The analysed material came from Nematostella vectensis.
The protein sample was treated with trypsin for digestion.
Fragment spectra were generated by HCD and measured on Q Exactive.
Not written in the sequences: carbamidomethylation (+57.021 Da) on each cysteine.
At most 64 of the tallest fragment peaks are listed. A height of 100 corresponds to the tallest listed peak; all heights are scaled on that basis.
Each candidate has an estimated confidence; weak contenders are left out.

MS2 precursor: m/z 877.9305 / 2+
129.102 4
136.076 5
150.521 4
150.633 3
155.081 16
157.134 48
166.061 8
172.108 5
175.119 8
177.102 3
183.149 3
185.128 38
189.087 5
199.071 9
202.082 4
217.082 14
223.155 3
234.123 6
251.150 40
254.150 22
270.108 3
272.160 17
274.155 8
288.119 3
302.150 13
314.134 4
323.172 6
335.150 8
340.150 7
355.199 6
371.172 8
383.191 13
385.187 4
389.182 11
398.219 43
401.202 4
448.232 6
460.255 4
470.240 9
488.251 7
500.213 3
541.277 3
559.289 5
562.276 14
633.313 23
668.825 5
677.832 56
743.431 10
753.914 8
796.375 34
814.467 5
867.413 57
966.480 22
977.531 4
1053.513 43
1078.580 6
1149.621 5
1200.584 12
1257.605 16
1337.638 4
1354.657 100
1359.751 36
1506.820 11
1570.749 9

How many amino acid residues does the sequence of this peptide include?
16 residues long.

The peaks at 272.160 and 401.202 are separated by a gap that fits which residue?
With a residue mass of 129.043, glutamate (E) matches the gap of 129.042.

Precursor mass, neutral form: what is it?
Taking the proton mass 1.00728 off the m/z and then multiplying by 2 gives 1753.846 Da.

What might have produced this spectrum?
AISEPGFSVAYANLCR
Probability: 99%

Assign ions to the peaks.
136.076 imm(Y); 155.081 PG internal; 157.134 a2; 175.119 y1; 185.128 b2; 189.087 SE-CO internal; 199.071 SE-H2O internal; 217.082 SE internal; 254.150 b3-H2O; 272.160 b3; 302.150 PGF internal; 314.134 SEP internal; 335.150 y2; 383.191 b4-H2O; 389.182 PGFS internal; 401.202 b4; 448.232 y3; 488.251 PGFSV internal; 559.289 PGFSVA internal; 562.276 y4; 633.313 y5; 668.825 y12-H2O(2+); 677.832 y12(2+); 796.375 y6; 867.413 y7; 966.480 y8; 1053.513 y9; 1200.584 y10; 1257.605 y11; 1337.638 y12-NH3; 1354.657 y12

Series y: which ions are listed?
y1, y2, y3, y4, y5, y6, y7, y8, y9, y10, y11 and y12.

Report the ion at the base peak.
m/z 1354.657 is due to y12, that is, the last 12 residues (PGFSVAYANLCR), charge 1+.

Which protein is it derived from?
Eukaryotic translation initiation factor 4 gamma 2 (NEMVEDRAFT_v1g130495, A7ST03), residues 47 to 62.